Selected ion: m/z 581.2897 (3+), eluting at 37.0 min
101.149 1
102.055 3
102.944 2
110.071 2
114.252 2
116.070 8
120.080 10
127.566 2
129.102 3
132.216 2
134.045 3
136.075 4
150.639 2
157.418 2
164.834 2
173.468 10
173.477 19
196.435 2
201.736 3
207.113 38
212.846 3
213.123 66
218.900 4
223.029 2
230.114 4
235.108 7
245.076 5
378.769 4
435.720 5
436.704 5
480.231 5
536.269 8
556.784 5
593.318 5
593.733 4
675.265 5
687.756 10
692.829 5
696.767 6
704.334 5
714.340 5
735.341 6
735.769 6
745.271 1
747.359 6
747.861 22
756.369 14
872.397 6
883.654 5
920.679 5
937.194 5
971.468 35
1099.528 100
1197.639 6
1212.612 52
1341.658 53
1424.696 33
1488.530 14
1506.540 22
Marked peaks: y1+ (116.070), y2+ (213.123), b2+ (230.114), b7+ (735.341), b8+ (872.397), b8++ (436.704), b9+ (971.468), b10+ (1099.528), b11+ (1212.612), b12+ (1341.658), b13-H2O+ (1424.696), b14-H2O++ (756.369), imm. E (102.055), imm. H (110.071)
First choice: TQGPHDVHVQIETSPP
Probability: 0.99
Elemental formula: C75H116N22O26 | Calculated monoisotopic mass: 1740.8431 Da | Precursor error: +2.4 ppm | Share of listed intensity explained: 57% | Backbone bonds with an ion: 9 of 15 | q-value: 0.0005 | Organism: Homo sapiens | Order not fixed by the main ion series: T1-Q2, G3-V7, T13-S14

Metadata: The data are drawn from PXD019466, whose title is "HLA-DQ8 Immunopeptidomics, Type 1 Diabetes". The sample analysed here came from Homo sapiens. The sample: material: B lymphoblastoid cells (EBV-transformed), HLA-DQ8 immunopurified peptides; extract: anti-HLA-DQ immunoaffinity, acid elution. Keep in mind that nobody digested this sample with a protease before measuring it. Measured on Orbitrap Fusion.